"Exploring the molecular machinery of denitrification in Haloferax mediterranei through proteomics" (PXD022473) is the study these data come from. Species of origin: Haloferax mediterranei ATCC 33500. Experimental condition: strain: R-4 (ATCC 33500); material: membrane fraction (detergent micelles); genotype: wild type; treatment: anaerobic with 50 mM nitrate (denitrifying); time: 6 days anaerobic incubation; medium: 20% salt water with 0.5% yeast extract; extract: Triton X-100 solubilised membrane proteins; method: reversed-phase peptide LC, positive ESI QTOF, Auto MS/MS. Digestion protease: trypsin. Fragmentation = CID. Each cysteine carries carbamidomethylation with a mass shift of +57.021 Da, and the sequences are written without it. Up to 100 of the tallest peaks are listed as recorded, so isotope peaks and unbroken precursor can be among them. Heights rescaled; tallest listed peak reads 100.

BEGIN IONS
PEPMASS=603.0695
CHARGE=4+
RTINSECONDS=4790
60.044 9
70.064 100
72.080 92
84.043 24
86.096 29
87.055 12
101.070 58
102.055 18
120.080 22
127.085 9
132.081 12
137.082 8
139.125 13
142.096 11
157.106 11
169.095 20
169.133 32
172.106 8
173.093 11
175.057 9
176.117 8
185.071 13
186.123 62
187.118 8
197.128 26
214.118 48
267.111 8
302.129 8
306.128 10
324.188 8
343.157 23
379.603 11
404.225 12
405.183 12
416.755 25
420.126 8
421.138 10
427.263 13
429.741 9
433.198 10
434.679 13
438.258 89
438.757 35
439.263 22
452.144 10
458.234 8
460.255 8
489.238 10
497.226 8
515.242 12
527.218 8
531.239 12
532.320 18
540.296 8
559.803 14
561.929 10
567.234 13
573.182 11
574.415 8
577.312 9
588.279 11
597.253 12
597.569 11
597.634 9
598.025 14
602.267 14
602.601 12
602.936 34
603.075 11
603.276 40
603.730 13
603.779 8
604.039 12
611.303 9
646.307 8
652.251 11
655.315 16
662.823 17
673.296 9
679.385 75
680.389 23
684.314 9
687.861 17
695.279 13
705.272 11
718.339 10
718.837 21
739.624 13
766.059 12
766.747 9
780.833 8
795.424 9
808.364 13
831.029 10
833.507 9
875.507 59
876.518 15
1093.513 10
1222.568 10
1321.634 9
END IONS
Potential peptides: {"NVEATILGEHGDAQVPVFSK[+43.0058]VR": "40%", "something else": "60%"}
Fragment assignments: 70.064 immonium P; 72.080 immonium V; 438.258 y7++; 679.385 y5; 186.123 a2; 875.507 y7; 101.070 immonium Q; 214.118 b2; 438.757 y7++ M+1; 169.133 int(VP-CO); 86.096 immonium L/I; 197.128 int(VP); 84.043 immonium E-H2O; 680.389 y5 M+1; 343.157 b3; 439.263 y7++ M+2; 120.080 immonium F; 102.055 immonium E; 532.320 y4; 876.518 y7 M+1; 515.242 b5; 87.055 a1; 173.093 int(AT); 718.339 b14++; 611.303 b6-NH3; 60.044 immonium S; 429.741 y7-NH3++; 497.226 b5-H2O